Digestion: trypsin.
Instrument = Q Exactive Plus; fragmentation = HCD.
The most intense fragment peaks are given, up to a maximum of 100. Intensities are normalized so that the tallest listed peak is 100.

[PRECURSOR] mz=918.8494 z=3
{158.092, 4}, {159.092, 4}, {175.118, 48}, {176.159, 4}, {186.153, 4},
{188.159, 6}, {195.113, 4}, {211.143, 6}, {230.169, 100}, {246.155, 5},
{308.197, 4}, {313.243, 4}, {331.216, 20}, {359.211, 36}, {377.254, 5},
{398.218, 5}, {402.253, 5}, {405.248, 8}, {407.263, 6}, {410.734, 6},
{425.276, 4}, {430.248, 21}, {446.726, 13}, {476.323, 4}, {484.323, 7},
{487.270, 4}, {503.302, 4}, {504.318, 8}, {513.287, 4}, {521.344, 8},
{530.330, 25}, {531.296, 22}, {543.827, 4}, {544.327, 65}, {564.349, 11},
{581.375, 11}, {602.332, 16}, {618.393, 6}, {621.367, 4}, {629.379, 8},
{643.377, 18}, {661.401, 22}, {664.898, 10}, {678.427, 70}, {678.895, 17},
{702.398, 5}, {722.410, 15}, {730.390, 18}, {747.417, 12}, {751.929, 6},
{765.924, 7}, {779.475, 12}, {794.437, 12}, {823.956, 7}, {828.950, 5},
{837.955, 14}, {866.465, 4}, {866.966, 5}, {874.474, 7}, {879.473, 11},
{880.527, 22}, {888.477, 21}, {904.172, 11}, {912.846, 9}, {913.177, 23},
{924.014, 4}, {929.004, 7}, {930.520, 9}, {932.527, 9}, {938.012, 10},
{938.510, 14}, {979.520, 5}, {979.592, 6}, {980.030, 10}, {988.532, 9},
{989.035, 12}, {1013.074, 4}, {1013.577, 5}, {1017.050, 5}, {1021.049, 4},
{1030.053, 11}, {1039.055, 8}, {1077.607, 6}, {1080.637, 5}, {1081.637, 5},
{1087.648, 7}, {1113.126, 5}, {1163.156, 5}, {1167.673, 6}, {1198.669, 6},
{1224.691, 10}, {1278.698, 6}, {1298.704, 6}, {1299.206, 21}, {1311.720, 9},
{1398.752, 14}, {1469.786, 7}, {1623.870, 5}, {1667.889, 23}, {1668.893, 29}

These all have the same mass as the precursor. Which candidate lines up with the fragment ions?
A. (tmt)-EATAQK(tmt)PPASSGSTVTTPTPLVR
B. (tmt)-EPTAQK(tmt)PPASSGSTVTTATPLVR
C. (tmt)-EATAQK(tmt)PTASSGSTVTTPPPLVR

Answer: C, (tmt)-EATAQK(tmt)PTASSGSTVTTPPPLVR. Totals of matched b and y ions: 13 for A, 4 for B and 34 for C.

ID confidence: almost certain
Interpreted peaks:
158.092	y1-17
175.118	y1
195.113	int(PP)
211.143	int(PL)
230.169	tag ion
308.197	int(PPL)
331.216	a1
359.211	b1
402.253	a2
405.248	int(PPPL)
407.263	int(PPLV)
430.248	b2
484.323	y4
503.302	a3
504.318	int(PPPLV)
513.287	b3-18
531.296	b3
544.327	b6^2
564.349	y5-17
581.375	y5
602.332	b4
643.377	b8^2
661.401	y6-17
678.427	y6
678.895	b9^2
702.398	a5
722.410	b10^2
730.390	b5
765.924	b11^2
779.475	y7
794.437	b12^2
828.950	b13-18^2
837.955	b13^2
879.473	b14-18^2
880.527	y8
888.477	b14^2
912.846	p-18^3
913.177	p-17^3
929.004	b15-18^2
938.012	b15^2
938.510	b15^2 13C
979.592	y9
980.030	b16-17^2
988.532	b16^2
989.035	b16^2 13C
1013.074	y18^2
1013.577	y18^2 13C
1030.053	b17-18^2
1039.055	b17^2
1080.637	y10
1081.637	y10 13C
1087.648	b6
1163.156	y21^2
1167.673	y11
1198.669	y22^2
1224.691	y12
1311.720	y13
1398.752	y14
1469.786	y15
1667.889	y17
1668.893	y17 13C